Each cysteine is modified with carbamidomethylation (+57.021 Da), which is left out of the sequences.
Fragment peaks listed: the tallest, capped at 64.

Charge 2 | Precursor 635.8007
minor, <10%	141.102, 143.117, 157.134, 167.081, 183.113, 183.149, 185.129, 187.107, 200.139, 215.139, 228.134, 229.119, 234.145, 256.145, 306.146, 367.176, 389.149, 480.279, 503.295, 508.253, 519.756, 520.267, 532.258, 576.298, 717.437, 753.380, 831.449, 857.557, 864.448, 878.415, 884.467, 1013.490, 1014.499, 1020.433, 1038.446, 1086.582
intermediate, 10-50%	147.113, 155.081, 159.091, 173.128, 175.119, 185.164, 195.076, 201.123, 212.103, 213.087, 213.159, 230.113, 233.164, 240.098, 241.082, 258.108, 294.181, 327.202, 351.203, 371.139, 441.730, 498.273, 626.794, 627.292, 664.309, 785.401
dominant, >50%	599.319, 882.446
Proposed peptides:
  QEMPWTFGFK, 99%
Modifications: none | Mass error: +1.3 ppm | Intensity explained: 55% | Residues whose order the peaks leave open: Q1-E2
Annotated peaks: y1 at 147.113; y2 at 294.181; y3 at 351.203; y4 at 498.273; y5 at 599.319; y6 at 785.401; y7 at 882.446; y7++ at 441.730; y8 at 1013.490; b2 at 258.108; b3 at 389.149; y7-H2O at 864.448; b2-H2O at 240.098; b2-NH3 at 241.082; b3-H2O at 371.139; a2 at 230.113; parent-H2O++ at 626.794; parent-NH3++ at 627.292; internal-TFG at 306.146; internal-PWTF at 532.258; W immonium at 159.091; y8 iso1 at 1014.499

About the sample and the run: Sample conditions: organism: Bdellovibrio bacteriovorus; material: cells; extract: whole cell extract; method: Q Exactive, HCD, 120 min gradient. Peptides were generated by digestion with trypsin. Peptides were fragmented with HCD.